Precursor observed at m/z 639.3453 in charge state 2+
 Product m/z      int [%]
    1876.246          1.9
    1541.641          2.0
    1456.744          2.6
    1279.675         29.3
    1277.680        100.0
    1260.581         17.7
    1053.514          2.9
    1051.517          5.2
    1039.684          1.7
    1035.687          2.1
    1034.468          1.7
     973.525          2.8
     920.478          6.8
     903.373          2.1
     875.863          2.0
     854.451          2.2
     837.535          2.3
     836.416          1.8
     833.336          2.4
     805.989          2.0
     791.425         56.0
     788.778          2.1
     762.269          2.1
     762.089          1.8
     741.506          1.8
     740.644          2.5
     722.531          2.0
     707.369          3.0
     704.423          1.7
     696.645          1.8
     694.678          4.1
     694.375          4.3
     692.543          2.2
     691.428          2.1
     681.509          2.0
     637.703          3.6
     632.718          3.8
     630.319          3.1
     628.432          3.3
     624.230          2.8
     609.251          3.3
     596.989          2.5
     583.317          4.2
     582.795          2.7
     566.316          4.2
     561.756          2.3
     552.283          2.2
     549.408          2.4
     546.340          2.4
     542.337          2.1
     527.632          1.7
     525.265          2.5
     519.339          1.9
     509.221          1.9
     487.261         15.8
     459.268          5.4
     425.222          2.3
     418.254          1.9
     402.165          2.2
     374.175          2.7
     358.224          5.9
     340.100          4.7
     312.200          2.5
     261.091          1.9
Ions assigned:
  566.32 y4
  694.38 y6 +GA
  791.43 y7 +P
  920.48 y8 +E
  1051.52 y9 +M
  582.80 y10^2 +L
  358.22 b3 +LLM
  487.26 b4 +E
  418.25 y3-NH3
  1034.47 y9-NH3
  459.27 a4
  1277.68 p
  374.18 internal LME
Peptide call: LLMEPGAMRFL
Conf.: 0.99
Precursor mass error: +6.9 ppm
Share of listed intensity explained: 56%
Cleavages seen: 6 of 10
Protein: Protein mono-ADP-ribosyltransferase PARP10 (PARP10, Q53GL7)
Observed mass: 1276.676 Da
Order not shown by the fragments: G6-A7, M8-L11

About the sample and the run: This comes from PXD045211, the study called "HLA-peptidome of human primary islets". The sample originates from Homo sapiens. Sample conditions: material: pancreatic islets; clinical group: non-diabetic donor; treatment: none (untreated); extract: HLA class I-bound peptides (W6/32 immunoprecipitation). Digestion: none; peptides measured without protease treatment. Mass spectrometer: timsTOF SCP.